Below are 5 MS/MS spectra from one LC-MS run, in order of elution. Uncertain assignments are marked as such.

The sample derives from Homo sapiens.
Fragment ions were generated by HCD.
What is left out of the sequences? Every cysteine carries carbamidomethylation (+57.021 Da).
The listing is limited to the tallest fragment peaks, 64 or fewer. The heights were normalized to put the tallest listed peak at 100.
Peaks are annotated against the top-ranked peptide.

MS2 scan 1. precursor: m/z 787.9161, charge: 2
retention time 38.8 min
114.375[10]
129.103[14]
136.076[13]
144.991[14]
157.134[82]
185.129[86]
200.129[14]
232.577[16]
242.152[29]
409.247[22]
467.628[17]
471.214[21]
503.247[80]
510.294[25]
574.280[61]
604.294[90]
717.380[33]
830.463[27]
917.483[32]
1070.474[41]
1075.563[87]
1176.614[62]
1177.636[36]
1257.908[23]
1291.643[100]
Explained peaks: 503.247 (y5), 604.294 (y6), 717.380 (y7), 830.463 (y8), 1075.563 (y11), 1176.614 (y12), 1291.643 (y13), 185.129 (b2), 129.103 (y1-H2O), 157.134 (a2)
Suggested sequence: AIVDTGTSLITGPSDK
How sure: almost certain, 99%
Monoisotopic mass: 1573.8199 Da | Bonds covered: 8 of 15 | Organism: Homo sapiens | Precursor neutral mass: 1573.818 Da

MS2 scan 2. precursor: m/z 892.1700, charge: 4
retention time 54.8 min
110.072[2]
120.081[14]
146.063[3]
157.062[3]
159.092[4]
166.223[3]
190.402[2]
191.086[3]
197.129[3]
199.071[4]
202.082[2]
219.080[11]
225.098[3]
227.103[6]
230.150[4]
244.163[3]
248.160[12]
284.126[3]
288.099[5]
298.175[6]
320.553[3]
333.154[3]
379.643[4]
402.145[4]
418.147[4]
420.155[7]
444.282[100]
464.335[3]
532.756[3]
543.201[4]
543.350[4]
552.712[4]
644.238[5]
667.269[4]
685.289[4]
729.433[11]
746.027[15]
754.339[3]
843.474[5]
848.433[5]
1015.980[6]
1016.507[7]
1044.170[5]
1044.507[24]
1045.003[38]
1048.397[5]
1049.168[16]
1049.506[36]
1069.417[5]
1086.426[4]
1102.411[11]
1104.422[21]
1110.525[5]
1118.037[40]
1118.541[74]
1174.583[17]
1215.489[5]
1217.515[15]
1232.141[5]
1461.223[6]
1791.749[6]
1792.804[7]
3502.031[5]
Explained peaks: 248.160 (y2), 444.282 (y4), 543.350 (y5), 729.433 (y6), 843.474 (y7), 848.433 (y15²⁺), 1015.980 (y18²⁺), 1044.507 (y19²⁺), 1118.037 (y20²⁺), 1174.583 (y21²⁺), 1049.168 (y30³⁺), 219.080 (b2), 420.155 (b4), 1104.422 (b12), 1217.515 (b13), 230.150 (y2-H2O), 288.099 (b3-H2O), 402.145 (b4-H2O), 1086.426 (b12-H2O), 191.086 (a2), 197.129 (internal VP), 202.082 (internal SN), 225.098 (internal HS), 227.103 (internal PE), 284.126 (internal PEG), 298.175 (internal PVT), 110.072 (imm. H), 120.081 (imm. F), 159.092 (imm. W), 1045.003 (y19²⁺ iso1), 1049.506 (y30³⁺ iso1), 1118.541 (y20²⁺ iso1)
Suggested sequence: MSSNPEGGAGSELIFGGYDHSHFSGSLNWVPVTK as its M+1 isotope
How sure: highly likely, 90%
Monoisotopic mass: 3563.6416 Da | Bonds covered: 13 of 33 | Organism: Homo sapiens | Precursor neutral mass: 3564.651 Da (M+1 peak)

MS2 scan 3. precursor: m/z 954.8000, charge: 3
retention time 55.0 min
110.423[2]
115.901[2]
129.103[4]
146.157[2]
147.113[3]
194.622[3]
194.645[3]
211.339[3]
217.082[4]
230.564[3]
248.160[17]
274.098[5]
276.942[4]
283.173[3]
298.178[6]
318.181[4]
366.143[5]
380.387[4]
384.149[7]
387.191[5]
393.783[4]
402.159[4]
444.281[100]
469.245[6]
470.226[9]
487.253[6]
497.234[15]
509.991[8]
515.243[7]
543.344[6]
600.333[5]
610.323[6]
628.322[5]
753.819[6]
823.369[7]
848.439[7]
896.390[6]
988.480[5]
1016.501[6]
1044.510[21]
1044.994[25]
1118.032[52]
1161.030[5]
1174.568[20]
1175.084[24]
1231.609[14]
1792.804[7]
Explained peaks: 147.113 (y1), 248.160 (y2), 444.281 (y4), 543.344 (y5), 848.439 (y15²⁺), 1044.510 (y19²⁺), 1118.032 (y20²⁺), 1174.568 (y21²⁺), 402.159 (b5), 515.243 (b6), 628.322 (b7), 129.103 (y1-H2O), 384.149 (b5-H2O), 497.234 (b6-H2O), 610.323 (b7-H2O), 487.253 (a6), 600.333 (a7), 217.082 (internal SE), 298.178 (internal PVT), 318.181 (internal IFG)
Suggested sequence: GAGSELIFGGYDHSHFSGSLNWVPVTK
How sure: highly likely, 90%
Monoisotopic mass: 2861.3773 Da | Bonds covered: 9 of 26 | Organism: Homo sapiens | Precursor neutral mass: 2861.378 Da

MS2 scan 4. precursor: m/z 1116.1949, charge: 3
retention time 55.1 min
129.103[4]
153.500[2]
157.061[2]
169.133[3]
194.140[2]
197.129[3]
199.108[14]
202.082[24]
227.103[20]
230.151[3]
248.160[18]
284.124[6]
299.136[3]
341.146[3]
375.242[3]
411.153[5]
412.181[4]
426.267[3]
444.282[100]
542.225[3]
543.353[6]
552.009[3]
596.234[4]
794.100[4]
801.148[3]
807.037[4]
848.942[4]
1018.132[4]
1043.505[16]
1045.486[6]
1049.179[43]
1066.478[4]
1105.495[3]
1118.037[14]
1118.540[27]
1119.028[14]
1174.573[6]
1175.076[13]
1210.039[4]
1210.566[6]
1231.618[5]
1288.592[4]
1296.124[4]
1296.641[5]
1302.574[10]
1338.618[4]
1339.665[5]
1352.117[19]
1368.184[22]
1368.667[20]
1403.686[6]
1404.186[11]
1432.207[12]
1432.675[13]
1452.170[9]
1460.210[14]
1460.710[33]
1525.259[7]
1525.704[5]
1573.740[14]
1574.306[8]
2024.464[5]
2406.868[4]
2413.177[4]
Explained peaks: 248.160 (y2), 444.282 (y4), 543.353 (y5), 1118.037 (y20²⁺), 1174.573 (y21²⁺), 1460.210 (y28²⁺), 1049.179 (y30³⁺), 202.082 (b2), 299.136 (b3), 542.225 (b6), 1452.170 (b28²⁺), 129.103 (y1-H2O), 230.151 (y2-H2O), 426.267 (y4-H2O), 411.153 (b4-NH3), 596.234 (b7-NH3), 284.124 (internal PEG), 341.146 (internal NPE), 412.181 (internal PEGGA), 1118.540 (y20²⁺ iso1), 1175.076 (y21²⁺ iso1), 1460.710 (y28²⁺ iso1)
Suggested sequence: SNPEGGAGSELIFGGYDHSHFSGSLNWVPVTK
How sure: highly likely, 90%
Monoisotopic mass: 3345.5691 Da | Bonds covered: 9 of 31 | Organism: Homo sapiens | Precursor neutral mass: 3345.563 Da

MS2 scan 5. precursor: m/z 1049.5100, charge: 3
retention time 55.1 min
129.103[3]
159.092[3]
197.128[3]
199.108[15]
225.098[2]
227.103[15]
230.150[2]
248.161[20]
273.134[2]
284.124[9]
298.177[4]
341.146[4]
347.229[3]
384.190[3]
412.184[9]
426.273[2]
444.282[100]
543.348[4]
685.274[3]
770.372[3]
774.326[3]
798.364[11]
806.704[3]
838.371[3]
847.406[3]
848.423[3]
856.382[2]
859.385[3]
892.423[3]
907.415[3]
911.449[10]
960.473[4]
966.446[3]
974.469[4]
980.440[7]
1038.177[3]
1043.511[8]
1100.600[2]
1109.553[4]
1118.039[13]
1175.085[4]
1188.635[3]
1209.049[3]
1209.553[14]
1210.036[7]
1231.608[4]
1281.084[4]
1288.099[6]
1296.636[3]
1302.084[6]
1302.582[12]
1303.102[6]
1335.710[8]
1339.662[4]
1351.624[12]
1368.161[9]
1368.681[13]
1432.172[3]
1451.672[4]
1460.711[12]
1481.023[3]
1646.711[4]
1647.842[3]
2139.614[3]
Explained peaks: 248.161 (y2), 347.229 (y3), 444.282 (y4), 543.348 (y5), 1188.635 (y11), 1335.710 (y12), 1175.085 (y21²⁺), 1231.608 (y22²⁺), 1339.662 (y24²⁺), 1368.161 (y25²⁺), 1432.172 (y27²⁺), 1460.711 (y28²⁺), 227.103 (b2), 284.124 (b3), 341.146 (b4), 412.184 (b5), 685.274 (b8), 798.364 (b9), 911.449 (b10), 1209.553 (b24²⁺), 1302.582 (b25²⁺), 129.103 (y1-H2O), 230.150 (y2-H2O), 426.273 (y4-H2O), 1451.672 (y28-H2O²⁺), 199.108 (a2), 384.190 (a5), 770.372 (a9), 1043.511 (prec-H2O³⁺), 197.128 (internal VP), 225.098 (internal HS), 298.177 (internal PVT), 159.092 (imm. W)
Suggested sequence: PEGGAGSELIFGGYDHSHFSGSLN[+0.9840]WVPVTK
How sure: about even, 45%
Alternatives: PEGGAGSELIFGGYDHSHFSGSLNWVPVTK as its M+1 isotope (about even, 45%)
Deamidation and a 13C precursor both add about 1 Da.
Organism: Homo sapiens | Precursor neutral mass: 3145.508 Da